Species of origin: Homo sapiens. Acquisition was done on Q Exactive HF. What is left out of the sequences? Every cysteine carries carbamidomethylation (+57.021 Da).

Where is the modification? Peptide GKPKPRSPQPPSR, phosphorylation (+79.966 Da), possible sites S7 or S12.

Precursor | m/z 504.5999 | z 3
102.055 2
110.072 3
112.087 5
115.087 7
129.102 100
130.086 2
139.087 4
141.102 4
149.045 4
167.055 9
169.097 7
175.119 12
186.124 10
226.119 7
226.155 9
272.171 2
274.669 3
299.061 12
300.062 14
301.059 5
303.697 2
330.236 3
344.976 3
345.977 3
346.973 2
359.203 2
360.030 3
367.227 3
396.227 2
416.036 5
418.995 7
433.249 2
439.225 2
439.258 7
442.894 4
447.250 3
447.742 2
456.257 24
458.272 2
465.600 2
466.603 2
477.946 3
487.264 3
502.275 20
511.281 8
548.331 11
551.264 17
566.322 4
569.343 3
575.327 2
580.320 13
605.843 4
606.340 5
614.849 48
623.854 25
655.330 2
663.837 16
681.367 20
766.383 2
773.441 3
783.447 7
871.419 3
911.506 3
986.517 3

S7, not S12, is consistent with y3 at 359.203, y4 at 456.257 and y6 at 681.367. It sits on S7: GKPKPRS(ph)PQPPSR.

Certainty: 0.99
Peaks accounted for: y1 = 175.119; y3 = 359.203; y4 = 456.257; y6 = 681.367; y9 2+ = 551.264; y11 2+ = 663.837; y11 3+ = 442.894; b2 = 186.124; y4-NH3 = 439.225; y9-H3PO4 2+ = 502.275; y11-H3PO4 2+ = 614.849; y11-NH3 2+ = 655.330; b2-NH3 = 169.097; b7-H3PO4 2+ = 367.227; Imm-R-NH3 = 112.087